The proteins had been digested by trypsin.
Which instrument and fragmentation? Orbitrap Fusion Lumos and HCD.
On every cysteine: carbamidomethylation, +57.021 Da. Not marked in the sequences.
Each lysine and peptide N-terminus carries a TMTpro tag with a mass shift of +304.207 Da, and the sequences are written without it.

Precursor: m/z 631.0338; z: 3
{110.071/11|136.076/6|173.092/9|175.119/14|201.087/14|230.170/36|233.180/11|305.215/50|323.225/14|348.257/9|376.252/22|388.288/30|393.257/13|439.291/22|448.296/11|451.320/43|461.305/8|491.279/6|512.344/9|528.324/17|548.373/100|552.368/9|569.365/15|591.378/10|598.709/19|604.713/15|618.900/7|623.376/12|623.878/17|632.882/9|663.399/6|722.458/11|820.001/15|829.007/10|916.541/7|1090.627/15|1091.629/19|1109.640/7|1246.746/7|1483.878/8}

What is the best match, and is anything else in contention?
AKS(ph)PGVDPK - high, 99%

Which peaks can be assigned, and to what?
y1 451.320
y2 548.373
y3 663.399
y6 916.541
b1 376.252
b3-H3PO4++ 439.291
b7-H3PO4++ 623.376
a1 348.257
intact tag 305.215
b7-H3PO4++ 13C 623.878